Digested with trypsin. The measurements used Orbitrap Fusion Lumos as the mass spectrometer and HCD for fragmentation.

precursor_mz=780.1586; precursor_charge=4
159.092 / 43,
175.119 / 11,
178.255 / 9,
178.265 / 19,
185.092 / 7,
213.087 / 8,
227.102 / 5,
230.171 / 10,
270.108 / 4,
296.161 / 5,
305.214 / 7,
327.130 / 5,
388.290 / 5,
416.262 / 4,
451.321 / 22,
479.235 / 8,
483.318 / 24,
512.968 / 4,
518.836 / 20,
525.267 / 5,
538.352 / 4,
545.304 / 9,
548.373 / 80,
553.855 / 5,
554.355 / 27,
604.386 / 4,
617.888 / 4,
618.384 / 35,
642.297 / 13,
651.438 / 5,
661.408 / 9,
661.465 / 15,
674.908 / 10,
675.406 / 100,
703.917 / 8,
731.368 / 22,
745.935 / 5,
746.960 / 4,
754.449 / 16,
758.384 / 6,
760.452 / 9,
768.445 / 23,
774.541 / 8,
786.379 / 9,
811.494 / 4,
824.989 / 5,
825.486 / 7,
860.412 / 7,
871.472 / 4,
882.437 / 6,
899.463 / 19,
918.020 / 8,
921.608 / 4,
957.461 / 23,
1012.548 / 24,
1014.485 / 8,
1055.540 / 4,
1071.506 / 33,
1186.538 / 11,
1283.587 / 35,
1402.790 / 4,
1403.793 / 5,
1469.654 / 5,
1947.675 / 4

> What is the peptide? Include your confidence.
[TMTpro]-K[TMTpro]IDAAQNWLADPN[Deamidated]GGPEGEEQIR [almost certain]

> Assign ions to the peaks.
immonium W	159.09
y1	175.12
int DP-CO	185.09
int DP	213.09
int PE	227.10
int PN[Deamidated]G	270.11
whole tag	305.21
int PN[Deamidated]GG	327.13
y3	416.26
y8++	479.24
b3++	483.32
b4++	518.84
y4	545.30
b5++	554.36
b6++	618.38
y12++	642.30
b7++	675.41
y6	731.37
b8++	768.45
b9++	824.99
b9++ isotope	825.49
y7	860.41
b11++	918.02
y8	957.46
y9	1014.49
y10	1071.51
y11	1186.54
y12	1283.59
y14	1469.65

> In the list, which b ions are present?
b3, b4, b5, b6, b7, b8, b9 and b11.